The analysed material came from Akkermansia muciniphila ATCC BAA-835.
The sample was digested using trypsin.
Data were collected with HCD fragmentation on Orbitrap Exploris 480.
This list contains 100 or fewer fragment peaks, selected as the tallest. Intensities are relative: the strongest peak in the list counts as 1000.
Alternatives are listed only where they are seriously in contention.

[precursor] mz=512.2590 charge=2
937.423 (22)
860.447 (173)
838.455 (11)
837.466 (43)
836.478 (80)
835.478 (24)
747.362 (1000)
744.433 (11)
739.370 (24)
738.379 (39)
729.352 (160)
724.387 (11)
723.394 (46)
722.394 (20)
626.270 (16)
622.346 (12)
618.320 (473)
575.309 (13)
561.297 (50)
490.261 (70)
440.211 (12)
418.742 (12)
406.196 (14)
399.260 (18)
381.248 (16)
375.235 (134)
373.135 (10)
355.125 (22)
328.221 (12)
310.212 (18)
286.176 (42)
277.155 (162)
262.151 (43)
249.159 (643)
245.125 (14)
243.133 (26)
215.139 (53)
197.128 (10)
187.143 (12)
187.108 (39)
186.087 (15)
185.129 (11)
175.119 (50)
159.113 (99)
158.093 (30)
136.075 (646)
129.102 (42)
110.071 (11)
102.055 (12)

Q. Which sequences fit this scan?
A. YLEGADISR
Assignment confidence: 0.99

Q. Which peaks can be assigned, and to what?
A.
102.06,immonium E
136.08,immonium Y
158.09,y1-17
175.12,y1
215.14,internal LE-28
243.13,internal LE
245.13,y2-17
249.16,a2
262.15,y2
277.16,b2
373.14,internal EGAD
375.24,y3
406.20,b3
490.26,y4
561.30,y5
618.32,y6
729.35,y7-18
747.36,y7
860.45,y8

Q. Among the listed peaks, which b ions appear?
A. b2 and b3.

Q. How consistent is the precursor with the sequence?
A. m/z (calc) = 512.2589; error = +0.2 ppm.

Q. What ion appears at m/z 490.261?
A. The peak at m/z 490.261 is y4: the last 4 residues (DISR), charge 1+.

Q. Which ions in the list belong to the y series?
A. y1, y2, y3, y4, y5, y6, y7 and y8.